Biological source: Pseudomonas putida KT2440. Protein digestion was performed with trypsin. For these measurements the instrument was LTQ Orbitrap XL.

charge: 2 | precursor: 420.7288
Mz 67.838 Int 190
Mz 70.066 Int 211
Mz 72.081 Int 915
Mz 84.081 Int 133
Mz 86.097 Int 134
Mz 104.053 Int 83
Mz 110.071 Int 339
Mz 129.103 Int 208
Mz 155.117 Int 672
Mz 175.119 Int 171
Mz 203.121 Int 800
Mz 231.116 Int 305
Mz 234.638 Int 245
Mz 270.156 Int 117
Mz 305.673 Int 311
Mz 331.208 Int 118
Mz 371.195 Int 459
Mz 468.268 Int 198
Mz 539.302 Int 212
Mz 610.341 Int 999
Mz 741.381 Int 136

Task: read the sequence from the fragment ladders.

Precursor: m/z 420.7288; charge: 2+; neutral mass: 839.443 Da.

The y series goes from the C-terminus, and its starting value is water plus a proton (19.018):
y1 175.119: +156.101 = R
y? 331.208: +156.089 = tentatively R, or G + V, order unknown
y? 468.268: +137.060 = H
y? 539.302: +71.034 = A
y? 610.341: +71.039 = A
y? 741.381: +131.040 = M
From the last y ion up to MH+: 99.07 = V

What the steps support is VMAAH[156.089]R; they leave the rest open.

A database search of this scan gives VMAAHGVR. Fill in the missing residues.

156.089: GV, 156.090 by calculation
Whole peptide: calculated 839.444 Da, measured 839.443.

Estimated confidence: high, 99%
Interpreted peaks: 175.119 is y1; 331.208 is y3; 468.268 is y4; 234.638 is y4++; 539.302 is y5; 270.156 is y5++; 610.341 is y6; 305.673 is y6++; 741.381 is y7; 371.195 is y7++; 231.116 is b2; 203.121 is a2; 72.081 is imm. V; 104.053 is imm. M; 110.071 is imm. H